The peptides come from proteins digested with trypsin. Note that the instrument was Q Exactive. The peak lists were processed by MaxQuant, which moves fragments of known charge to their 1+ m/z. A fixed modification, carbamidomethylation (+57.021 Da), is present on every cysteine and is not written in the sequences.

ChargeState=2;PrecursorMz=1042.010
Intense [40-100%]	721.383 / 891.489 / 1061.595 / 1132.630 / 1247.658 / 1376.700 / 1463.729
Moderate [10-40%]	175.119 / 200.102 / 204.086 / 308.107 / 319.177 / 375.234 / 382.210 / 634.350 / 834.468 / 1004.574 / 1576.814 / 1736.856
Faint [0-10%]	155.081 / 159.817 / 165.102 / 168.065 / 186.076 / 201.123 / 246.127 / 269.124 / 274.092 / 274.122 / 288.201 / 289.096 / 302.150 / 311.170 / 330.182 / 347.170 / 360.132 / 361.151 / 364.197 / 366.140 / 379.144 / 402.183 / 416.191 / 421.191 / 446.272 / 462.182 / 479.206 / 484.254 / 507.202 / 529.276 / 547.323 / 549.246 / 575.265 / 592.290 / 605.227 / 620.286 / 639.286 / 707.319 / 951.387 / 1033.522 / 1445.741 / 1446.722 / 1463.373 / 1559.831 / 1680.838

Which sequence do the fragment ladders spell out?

Precursor (2+) at m/z 1042.010: neutral mass 2082.005 Da.

The y-ion series, read from the C-terminus, with a start of 19.018 (water plus a proton):
y1 175.119: +156.101 = R
y2 288.201: +113.082 = L/I
y3 375.234: +87.033 = S
y4 446.272: +71.038 = A
y5 547.323: +101.051 = T
y6 634.350: +87.027 = S
y7 721.383: +87.033 = S
y8 834.468: +113.085 = L/I
y9 891.489: +57.021 = G
y10 1004.574: +113.085 = L/I
y11 1061.595: +57.021 = G
y12 1132.630: +71.035 = A
y13 1247.658: +115.028 = D
y14 1376.700: +129.042 = E
y15 1463.729: +87.029 = S
y16 1576.814: +113.085 = L/I
y17 1736.856: +160.042 = C(+57.02)
MH+ - last y ion: 346.16 = an unassigned stretch

Start at 1.007 (a proton) and follow the b series from the N-terminus:
b ion 200.102: +199.095 = a gap that could be A + Q
b ion 347.170: +147.068 = F
b ion 507.202: +160.032 = C(+57.02)
b ion 620.286: +113.084 = L/I
b ion 707.319: +87.033 = S
b ion 951.387: +244.068 = a gap that could be D + E

Result: [gap 199.095]FCLSEDAGLGLSSTASLR, incomplete where a mass is shown. L stands for leucine or isoleucine, which have the same mass.

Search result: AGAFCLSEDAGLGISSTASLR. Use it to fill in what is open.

199.095: AGA, 199.096 by calculation
The whole peptide comes to 2082.005 Da, against 2082.005 measured.

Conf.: confident
Peak annotations: 175.119 [y1]; 288.201 [y2]; 375.234 [y3]; 446.272 [y4]; 547.323 [y5]; 634.350 [y6]; 721.383 [y7]; 834.468 [y8]; 891.489 [y9]; 1004.574 [y10]; 1061.595 [y11]; 1132.630 [y12]; 1247.658 [y13]; 1376.700 [y14]; 1463.729 [y15]; 1576.814 [y16]; 1736.856 [y17]; 200.102 [b3]; 347.170 [b4]; 507.202 [b5]; 620.286 [b6]; 707.319 [b7]; 951.387 [b9]; 319.177 [a4]; 479.206 [a5]; 592.290 [a6]; 201.123 [int LS]; 246.127 [int CL-CO]; 274.122 [int CL]; 308.107 [int FC]; 361.151 [int CLS]; 379.144 [int AFC]; 421.191 [int FCL]